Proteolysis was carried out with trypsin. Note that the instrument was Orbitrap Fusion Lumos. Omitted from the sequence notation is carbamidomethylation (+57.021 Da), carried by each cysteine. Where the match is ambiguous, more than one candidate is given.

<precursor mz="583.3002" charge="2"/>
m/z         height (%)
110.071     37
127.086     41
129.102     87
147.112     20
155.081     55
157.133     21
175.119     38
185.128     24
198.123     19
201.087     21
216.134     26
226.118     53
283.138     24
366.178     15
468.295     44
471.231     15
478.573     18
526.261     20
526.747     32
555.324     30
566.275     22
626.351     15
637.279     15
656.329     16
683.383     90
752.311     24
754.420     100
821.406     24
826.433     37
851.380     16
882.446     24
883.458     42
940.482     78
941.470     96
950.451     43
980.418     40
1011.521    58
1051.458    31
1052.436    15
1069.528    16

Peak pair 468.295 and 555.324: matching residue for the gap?
Gap 87.029: serine (S), residue mass 87.032.

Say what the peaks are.
754.420 -> y8+, 683.383 -> y7+, 940.482 -> y10+, 1011.521 -> y11+, 155.081 -> b2+, 226.118 -> b3+, 468.295 -> y4+, 883.458 -> y9+, 127.086 -> a2+, 175.119 -> y1+, 555.324 -> y5+, 283.138 -> b4+, 201.087 -> EA internal, 198.123 -> a3+

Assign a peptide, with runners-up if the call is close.
GPAGEAGASPPVR
Estimated confidence: confident

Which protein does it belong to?
Beta-2-syntrophin (SNTB2, Q13425), residues 102 to 114.

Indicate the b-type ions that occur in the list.
b2, b3 and b4.